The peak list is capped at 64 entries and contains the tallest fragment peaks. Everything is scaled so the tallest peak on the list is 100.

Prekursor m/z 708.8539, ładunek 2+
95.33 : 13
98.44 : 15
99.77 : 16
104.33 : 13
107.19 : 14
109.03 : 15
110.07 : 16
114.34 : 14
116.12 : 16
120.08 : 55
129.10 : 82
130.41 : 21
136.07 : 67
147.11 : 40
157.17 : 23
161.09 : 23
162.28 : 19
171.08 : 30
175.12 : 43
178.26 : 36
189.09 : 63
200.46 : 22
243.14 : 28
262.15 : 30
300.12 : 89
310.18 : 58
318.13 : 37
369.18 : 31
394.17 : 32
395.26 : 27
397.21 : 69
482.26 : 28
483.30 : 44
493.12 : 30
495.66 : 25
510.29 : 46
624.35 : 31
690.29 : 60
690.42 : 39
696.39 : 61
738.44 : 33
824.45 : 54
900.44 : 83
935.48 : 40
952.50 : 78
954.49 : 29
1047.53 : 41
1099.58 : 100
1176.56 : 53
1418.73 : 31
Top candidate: TSEFQQSVLSYK (confidence 99%)
Mods: none
Elemental formula: C63H97N15O22
Share of listed intensity explained: 51%
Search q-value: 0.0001
Residues whose order the peaks leave open: T1-S2, S7-V8
Peak labels:
m/z 120.08: imm(F)
m/z 129.10: y1-H2O
m/z 136.07: imm(Y)
m/z 147.11: y1
m/z 161.09: a2
m/z 171.08: b2-H2O
m/z 189.09: b2
m/z 300.12: b3-H2O
m/z 310.18: y2
m/z 318.13: b3
m/z 397.21: y3
m/z 510.29: y4
m/z 696.39: y6
m/z 824.45: y7
m/z 935.48: y8-NH3
m/z 952.50: y8
m/z 1099.58: y9

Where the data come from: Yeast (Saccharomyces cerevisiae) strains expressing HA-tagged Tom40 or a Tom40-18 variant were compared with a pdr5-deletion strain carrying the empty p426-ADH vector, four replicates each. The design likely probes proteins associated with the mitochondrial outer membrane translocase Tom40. Sample details: organism: Saccharomyces cerevisiae. Enzyme used for proteolysis: trypsin. Fragmentation | HCD.